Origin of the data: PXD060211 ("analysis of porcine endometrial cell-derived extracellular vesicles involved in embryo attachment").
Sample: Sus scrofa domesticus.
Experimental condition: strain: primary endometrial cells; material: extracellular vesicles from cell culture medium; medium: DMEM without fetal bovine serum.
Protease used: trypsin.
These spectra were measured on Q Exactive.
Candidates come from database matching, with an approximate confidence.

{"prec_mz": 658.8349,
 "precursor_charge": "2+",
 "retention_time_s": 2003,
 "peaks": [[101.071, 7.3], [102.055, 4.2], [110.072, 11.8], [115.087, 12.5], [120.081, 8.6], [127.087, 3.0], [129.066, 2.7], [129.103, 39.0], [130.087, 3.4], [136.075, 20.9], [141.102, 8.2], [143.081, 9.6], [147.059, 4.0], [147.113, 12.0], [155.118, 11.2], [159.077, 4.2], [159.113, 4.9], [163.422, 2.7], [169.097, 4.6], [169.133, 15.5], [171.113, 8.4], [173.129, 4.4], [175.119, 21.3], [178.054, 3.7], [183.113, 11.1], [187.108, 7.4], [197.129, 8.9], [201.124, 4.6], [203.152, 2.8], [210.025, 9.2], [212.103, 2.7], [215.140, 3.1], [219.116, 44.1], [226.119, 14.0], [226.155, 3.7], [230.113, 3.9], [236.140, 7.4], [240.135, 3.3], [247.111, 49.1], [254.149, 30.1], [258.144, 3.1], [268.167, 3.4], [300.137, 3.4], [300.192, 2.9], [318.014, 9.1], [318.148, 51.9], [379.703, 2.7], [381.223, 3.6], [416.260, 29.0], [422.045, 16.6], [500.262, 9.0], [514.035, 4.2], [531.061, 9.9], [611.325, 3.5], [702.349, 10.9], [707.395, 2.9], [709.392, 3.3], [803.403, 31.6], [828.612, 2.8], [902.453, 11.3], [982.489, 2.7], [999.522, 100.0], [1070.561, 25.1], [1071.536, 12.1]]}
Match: M[+15.9949]VAPVTGNDAGIR
Estimated confidence: 0.99
Not ruled out: none
Mods: oxidation on M1
Molecular formula: C54H93N17O19S
Monoisotopic mass: 1315.6554 Da
Precursor mass error: -0.1 ppm
Intensity explained: 65%
Backbone bonds with an ion: 7 of 12
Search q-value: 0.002
Protein's organism: Sus scrofa
Residues the ladder does not order: M1-V2, G7-D9, A10-I12
Annotation: 101.071 (internal AG-CO), 129.066 (internal AG), 141.102 (internal AP-CO), 159.077 (internal TG), 169.097 (internal AP), 169.133 (internal PV-CO), 171.113 (internal VA), 173.129 (internal VT-CO), 175.119 (y(1)), 183.113 (b(2)-CH4SO), 197.129 (internal PV), 201.124 (internal VT), 219.116 (a(2)), 240.135 (internal VTG-H2O), 247.111 (b(2)), 254.149 (b(3)-CH4SO), 258.144 (internal VTG), 268.167 (internal VAP), 300.137 (b(3)-H2O), 318.148 (b(3)), 416.260 (y(4)), 500.262 (y(10)^2), 702.349 (y(7)), 803.403 (y(8)), 902.453 (y(9)), 982.489 (y(10)-NH3), 999.522 (y(10)), 1070.561 (y(11))